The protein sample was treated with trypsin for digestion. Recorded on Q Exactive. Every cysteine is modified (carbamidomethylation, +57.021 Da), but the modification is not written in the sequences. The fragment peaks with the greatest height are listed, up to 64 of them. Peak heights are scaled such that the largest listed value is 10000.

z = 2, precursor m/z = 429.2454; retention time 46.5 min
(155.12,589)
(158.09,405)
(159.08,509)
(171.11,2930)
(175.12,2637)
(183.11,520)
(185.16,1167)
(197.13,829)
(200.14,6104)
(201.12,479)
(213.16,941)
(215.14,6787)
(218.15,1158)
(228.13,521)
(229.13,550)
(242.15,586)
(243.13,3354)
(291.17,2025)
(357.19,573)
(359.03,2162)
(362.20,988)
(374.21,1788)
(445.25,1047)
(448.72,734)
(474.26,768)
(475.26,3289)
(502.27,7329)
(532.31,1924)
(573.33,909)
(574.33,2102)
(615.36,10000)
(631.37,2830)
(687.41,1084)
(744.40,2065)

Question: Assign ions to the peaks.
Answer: 175.12 is y1 | 374.21 is y3 | 445.25 is y4 | 502.27 is y5 | 615.36 is y6 | 744.40 is y7 | 243.13 is b2 | 158.09 is y1-NH3 | 229.13 is y2-NH3 | 357.19 is y3-NH3 | 215.14 is a2 | 171.11 is int(LG) | 242.15 is int(LGA)

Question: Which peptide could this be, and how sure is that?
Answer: LELGAQAR
Estimated probability: 99%
Probably co-isolated: NIVAVASGK [z=2] - 228.13 is b2 | 291.17 is y3 | 362.20 is y4 | 532.31 is y6 | 631.37 is y7